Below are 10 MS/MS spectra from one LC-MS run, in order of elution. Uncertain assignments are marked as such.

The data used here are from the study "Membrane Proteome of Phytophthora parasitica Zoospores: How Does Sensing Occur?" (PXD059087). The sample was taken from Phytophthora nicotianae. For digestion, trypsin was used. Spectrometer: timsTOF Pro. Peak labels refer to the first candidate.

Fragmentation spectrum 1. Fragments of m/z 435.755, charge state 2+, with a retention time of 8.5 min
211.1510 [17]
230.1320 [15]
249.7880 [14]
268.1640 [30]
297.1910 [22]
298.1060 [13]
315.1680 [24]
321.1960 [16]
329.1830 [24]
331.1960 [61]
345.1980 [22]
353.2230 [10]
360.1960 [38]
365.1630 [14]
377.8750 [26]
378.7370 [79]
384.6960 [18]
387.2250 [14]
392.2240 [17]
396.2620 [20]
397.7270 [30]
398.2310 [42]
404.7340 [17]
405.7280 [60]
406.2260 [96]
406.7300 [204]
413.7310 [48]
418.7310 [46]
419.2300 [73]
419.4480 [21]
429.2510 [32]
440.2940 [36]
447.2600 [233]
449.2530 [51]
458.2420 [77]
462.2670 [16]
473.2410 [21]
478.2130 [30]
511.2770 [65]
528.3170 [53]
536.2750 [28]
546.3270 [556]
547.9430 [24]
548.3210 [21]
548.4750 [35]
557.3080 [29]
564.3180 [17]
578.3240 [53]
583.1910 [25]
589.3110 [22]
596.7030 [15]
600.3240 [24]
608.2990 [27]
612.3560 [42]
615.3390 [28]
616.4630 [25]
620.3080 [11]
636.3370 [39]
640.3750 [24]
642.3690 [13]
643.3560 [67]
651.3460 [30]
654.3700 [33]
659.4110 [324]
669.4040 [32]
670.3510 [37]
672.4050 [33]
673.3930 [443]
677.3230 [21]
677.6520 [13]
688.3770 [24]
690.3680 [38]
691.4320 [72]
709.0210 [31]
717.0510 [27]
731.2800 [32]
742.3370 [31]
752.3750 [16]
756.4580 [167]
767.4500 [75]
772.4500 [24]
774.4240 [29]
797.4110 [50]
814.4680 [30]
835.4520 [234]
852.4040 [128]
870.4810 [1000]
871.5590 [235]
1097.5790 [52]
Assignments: 447.2600 y5 | 546.3270 y6 +V | 659.4110 y7 +L | 756.4580 y8 +P | 378.7370 y8 2+ | 329.1830 y4-NH3 | 429.2510 y5-H2O | 528.3170 y6-H2O | 564.3180 b6-H2O | 636.3370 b7-NH3 | 297.1910 a3
Best match: NPLVTGAAK (confidence 0.70)

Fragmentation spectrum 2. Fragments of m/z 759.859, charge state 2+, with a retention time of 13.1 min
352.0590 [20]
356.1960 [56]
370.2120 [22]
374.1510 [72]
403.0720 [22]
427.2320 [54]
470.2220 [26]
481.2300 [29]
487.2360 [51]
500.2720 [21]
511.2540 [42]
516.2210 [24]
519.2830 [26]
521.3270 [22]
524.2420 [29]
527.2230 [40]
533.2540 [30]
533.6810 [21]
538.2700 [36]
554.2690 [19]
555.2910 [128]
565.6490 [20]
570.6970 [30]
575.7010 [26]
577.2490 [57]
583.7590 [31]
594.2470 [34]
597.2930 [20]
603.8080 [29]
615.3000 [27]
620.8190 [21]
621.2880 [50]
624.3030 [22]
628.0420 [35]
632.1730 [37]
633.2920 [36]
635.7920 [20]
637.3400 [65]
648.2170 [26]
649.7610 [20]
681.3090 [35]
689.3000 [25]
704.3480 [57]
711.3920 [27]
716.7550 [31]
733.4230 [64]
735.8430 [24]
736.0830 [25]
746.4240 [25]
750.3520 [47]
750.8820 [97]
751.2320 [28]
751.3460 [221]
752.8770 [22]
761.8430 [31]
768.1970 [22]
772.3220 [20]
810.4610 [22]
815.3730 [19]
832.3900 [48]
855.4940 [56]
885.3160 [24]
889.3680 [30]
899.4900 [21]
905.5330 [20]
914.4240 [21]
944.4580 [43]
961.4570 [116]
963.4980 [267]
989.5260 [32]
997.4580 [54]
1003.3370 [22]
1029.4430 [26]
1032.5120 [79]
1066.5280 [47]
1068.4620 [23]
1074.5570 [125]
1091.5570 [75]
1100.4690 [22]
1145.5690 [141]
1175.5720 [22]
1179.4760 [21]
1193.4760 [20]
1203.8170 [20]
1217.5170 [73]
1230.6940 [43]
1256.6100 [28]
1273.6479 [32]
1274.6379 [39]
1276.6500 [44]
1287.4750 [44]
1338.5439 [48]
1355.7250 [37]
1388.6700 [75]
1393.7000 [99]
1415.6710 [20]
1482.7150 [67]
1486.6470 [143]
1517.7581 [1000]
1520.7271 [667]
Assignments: nothing assigned
Best match: unassigned

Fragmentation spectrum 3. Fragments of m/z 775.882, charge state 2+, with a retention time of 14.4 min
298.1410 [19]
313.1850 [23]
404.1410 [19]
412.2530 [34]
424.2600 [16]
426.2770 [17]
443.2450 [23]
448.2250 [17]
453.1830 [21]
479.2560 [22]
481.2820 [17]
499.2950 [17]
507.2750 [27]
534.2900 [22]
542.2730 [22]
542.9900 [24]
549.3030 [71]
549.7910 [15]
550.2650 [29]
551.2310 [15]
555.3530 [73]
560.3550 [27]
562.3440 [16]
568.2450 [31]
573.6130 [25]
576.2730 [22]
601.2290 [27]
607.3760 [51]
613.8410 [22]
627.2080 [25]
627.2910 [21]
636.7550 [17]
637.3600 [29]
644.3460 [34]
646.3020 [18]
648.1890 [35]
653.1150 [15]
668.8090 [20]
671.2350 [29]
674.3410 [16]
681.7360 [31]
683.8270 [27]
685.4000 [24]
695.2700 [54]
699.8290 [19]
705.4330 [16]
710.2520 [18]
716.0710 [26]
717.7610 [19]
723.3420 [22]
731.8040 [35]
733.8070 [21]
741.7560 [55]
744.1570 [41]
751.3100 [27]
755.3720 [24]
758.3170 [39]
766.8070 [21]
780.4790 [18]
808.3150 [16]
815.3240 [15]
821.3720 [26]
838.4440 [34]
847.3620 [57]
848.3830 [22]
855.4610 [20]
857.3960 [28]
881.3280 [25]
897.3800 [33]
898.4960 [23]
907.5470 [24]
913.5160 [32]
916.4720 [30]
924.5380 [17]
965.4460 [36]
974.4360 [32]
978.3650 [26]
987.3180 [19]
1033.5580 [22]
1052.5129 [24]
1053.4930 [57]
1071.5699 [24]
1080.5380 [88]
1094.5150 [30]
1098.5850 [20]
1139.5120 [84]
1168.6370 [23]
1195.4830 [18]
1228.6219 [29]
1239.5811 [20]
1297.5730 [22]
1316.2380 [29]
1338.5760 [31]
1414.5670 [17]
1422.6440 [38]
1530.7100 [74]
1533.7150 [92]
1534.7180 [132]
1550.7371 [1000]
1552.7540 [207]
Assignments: 507.2750 y5 | 965.4460 y10 | 1139.5120 y12 +SS | 683.8270 y14 2+ +QV | 313.1850 b3 +IAQ | 412.2530 b4 +V | 499.2950 b5 +S | 481.2820 b5-H2O
Best match: IAQVSSGSNAEGFGAR (confidence 0.50)

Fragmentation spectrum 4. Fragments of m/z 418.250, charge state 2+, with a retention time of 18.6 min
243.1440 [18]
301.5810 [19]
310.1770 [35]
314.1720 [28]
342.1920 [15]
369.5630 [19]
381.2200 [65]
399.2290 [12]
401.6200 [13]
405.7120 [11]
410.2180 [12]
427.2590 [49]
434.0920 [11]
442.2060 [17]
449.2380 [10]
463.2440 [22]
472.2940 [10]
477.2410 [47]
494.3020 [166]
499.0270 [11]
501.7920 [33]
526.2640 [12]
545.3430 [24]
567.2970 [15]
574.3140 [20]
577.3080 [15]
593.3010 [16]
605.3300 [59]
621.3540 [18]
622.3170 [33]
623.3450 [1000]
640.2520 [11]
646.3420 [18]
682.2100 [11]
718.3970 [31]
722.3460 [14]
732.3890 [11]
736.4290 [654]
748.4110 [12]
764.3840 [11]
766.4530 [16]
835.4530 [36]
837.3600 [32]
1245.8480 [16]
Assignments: 310.1770 y2 +YK | 381.2200 y3 +A | 494.3020 y4 +L | 623.3450 y5 +E | 736.4290 y6 +I | 605.3300 y5-H2O | 314.1720 int(ELA) | 427.2590 int(IELA) | 477.2410 int(ELAY)
Best match: VIELAYK (confidence 0.95)
Modifications: none; Monoisotopic mass: 834.4851 Da; Residues whose order the peaks leave open: Y6-K7

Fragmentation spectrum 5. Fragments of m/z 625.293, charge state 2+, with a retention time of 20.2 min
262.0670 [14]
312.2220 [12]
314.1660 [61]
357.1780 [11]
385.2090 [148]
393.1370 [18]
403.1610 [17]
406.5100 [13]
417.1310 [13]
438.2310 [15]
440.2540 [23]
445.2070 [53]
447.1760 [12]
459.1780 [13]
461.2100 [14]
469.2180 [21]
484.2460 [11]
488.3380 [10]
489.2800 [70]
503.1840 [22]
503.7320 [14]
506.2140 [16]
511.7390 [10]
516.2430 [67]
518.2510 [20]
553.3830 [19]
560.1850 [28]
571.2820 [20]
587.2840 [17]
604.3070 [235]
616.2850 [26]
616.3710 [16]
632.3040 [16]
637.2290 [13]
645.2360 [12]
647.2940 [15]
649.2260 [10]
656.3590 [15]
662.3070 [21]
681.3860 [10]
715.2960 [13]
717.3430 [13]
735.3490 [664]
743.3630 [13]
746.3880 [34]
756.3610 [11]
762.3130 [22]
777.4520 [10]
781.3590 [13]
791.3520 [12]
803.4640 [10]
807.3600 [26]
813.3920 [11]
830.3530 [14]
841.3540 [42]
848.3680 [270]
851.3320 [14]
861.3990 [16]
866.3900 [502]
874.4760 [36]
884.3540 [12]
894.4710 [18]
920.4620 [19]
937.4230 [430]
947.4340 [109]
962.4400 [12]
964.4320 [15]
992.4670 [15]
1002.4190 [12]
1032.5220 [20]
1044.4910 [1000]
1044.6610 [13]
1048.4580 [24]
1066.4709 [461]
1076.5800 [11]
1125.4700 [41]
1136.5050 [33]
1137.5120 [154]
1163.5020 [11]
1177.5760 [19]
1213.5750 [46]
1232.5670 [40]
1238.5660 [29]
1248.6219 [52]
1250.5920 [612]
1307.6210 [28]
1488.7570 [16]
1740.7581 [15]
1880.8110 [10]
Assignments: nothing assigned
Best match: unknown
Some peaks fit a peptide that may have been co-isolated: LAEAMMDSNIR [z=2] - 385.2090 b4 | 489.2800 y4 | 604.3070 y5 | 647.2940 b6 | 735.3490 y6 | 762.3130 b7 | 866.3900 y7 | 937.4230 y8 | 1066.4709 y9

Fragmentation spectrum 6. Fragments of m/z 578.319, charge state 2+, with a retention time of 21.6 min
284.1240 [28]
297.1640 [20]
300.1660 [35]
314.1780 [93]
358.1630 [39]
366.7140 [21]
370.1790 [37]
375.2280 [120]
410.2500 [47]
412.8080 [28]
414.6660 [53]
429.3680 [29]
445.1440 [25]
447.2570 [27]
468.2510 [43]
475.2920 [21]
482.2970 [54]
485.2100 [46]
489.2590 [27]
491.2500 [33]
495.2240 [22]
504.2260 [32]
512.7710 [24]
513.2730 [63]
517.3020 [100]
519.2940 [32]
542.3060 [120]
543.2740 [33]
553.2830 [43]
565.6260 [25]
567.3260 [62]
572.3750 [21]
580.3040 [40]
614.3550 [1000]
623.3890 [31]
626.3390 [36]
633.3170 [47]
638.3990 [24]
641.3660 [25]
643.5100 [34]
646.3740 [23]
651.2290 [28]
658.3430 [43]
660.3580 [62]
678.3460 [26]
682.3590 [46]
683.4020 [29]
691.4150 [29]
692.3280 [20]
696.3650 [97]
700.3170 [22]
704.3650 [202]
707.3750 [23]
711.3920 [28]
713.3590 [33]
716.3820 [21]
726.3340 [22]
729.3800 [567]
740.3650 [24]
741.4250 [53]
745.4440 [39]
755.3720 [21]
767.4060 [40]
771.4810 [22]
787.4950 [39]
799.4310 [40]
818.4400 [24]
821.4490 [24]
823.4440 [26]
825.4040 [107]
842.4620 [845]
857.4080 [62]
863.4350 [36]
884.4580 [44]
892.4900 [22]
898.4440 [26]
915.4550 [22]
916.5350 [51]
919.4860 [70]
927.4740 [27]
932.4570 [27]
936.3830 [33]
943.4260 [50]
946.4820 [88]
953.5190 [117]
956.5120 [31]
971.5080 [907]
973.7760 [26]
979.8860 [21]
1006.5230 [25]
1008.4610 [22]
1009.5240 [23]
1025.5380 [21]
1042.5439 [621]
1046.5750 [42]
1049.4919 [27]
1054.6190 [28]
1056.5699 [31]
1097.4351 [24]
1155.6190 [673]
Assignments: 375.2280 y3 +VEK | 517.3020 y5 +AA | 614.3550 y6 +P | 729.3800 y7 +D | 842.4620 y8 +L | 971.5080 y9 +E | 1042.5439 y10 +A | 1009.5240 b10 | 512.7710 y10-H2O 2+ | 284.1240 int(DPA) | 358.1630 int(ELD)
Best match: IAELDPAAVEK (confidence 0.98)
Modifications: none; Monoisotopic mass: 1154.6183 Da; Residues whose order the peaks leave open: V9-E10

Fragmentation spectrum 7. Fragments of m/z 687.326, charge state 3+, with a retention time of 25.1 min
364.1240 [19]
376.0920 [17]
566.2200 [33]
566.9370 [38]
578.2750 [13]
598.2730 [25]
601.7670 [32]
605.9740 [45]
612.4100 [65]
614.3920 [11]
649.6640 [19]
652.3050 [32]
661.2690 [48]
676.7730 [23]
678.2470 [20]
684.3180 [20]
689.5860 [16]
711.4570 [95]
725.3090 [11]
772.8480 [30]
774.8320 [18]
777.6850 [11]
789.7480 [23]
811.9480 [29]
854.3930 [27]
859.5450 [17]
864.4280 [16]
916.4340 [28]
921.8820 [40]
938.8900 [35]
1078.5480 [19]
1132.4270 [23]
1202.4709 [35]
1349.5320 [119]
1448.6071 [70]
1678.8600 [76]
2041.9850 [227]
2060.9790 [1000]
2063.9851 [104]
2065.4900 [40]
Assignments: 711.4570 y6 | 1678.8600 y14 | 605.9740 y15 3+ +H | 566.2200 b9 2+ | 1202.4709 b10 +A | 1349.5320 b11 +F | 1448.6071 b12 +V | 364.1240 b3-H2O
Best match: DEHGYREDEAFVVPIQR (confidence 0.65)

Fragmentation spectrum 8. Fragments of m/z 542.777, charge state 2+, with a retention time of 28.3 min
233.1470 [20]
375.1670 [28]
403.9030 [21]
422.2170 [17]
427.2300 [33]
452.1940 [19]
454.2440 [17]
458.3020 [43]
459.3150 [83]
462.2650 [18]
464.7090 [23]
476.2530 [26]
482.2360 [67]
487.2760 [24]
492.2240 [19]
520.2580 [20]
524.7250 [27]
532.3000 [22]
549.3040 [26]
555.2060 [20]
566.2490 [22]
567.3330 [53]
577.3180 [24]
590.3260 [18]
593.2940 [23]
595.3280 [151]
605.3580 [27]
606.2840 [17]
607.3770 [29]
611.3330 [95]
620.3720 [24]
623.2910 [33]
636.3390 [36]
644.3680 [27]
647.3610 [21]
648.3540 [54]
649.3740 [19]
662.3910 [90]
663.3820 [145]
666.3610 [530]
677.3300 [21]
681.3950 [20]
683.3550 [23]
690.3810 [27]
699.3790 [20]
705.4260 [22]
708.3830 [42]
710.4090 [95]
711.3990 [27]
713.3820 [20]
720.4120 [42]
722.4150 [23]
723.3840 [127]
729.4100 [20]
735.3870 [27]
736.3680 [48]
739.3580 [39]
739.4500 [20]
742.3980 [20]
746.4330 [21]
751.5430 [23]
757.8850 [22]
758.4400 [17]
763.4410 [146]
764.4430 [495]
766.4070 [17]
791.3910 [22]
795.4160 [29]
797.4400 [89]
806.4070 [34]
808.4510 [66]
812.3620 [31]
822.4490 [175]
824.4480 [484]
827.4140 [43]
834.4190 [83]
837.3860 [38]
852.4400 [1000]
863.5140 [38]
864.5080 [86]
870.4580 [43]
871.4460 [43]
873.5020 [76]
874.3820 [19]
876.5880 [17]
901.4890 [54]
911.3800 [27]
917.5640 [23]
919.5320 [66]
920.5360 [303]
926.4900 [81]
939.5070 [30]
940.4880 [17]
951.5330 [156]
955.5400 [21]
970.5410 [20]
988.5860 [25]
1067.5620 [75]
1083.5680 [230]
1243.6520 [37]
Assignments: 611.3330 y5 | 710.4090 y6 +V | 797.4400 y7 +S | 926.4900 y8 +E
Best match: ASESVAAFFR (confidence 0.40)

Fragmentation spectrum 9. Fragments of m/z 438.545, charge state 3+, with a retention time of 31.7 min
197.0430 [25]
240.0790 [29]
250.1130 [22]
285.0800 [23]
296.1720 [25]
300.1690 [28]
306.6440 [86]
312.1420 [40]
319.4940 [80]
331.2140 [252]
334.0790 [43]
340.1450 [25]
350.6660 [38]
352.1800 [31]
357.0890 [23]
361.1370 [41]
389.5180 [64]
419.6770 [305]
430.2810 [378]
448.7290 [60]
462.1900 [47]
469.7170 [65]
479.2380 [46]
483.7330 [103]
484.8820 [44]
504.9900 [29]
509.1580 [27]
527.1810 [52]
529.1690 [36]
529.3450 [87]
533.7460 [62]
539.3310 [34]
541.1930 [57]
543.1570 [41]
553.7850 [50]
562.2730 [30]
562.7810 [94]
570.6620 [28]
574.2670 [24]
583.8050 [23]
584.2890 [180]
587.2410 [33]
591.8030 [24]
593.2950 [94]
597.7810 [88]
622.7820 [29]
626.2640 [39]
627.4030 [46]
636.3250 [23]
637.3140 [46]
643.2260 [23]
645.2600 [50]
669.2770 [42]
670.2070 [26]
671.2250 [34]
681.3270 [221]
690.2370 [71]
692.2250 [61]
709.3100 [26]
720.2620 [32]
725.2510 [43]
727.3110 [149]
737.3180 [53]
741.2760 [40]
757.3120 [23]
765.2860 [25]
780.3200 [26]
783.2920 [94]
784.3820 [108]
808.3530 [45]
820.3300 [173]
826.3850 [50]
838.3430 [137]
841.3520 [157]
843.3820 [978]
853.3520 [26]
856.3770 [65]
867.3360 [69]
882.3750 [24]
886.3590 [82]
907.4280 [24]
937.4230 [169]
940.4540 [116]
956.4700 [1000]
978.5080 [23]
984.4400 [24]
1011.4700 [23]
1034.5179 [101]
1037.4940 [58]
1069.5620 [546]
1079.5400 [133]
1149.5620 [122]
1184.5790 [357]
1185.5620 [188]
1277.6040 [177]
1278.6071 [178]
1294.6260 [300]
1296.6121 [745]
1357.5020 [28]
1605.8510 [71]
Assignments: nothing assigned
Best match: no reliable match

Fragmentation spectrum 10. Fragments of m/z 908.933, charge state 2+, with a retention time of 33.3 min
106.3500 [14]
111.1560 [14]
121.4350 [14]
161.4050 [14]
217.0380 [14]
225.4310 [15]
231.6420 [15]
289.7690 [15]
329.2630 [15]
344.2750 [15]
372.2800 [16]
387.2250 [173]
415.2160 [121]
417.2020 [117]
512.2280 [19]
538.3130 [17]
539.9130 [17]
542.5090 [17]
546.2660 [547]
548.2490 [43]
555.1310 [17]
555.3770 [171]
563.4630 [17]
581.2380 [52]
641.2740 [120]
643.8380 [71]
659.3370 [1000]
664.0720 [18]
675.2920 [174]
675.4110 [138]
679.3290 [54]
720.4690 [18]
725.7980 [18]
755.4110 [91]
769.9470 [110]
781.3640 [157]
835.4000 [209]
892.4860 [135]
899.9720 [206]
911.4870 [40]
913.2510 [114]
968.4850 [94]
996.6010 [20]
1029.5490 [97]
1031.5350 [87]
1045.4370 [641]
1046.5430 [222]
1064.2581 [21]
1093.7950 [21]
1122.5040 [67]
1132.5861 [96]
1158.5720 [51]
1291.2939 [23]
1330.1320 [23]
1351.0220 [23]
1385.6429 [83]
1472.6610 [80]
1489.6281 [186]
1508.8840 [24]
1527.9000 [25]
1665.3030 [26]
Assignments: 546.2660 y4 | 659.3370 y5 +I | 1029.5490 y8 +QEL | 1158.5720 y9 +E | 415.2160 b4 | 1045.4370 b9 | 755.4110 y6-NH3 | 1385.6429 y11-NH3 | 1472.6610 y12-NH3 | 512.2280 b5-H2O | 641.2740 b6-H2O | 387.2250 a4
Best match: [Acetyl]-ATLSDEEQELIQQDR (confidence 0.25)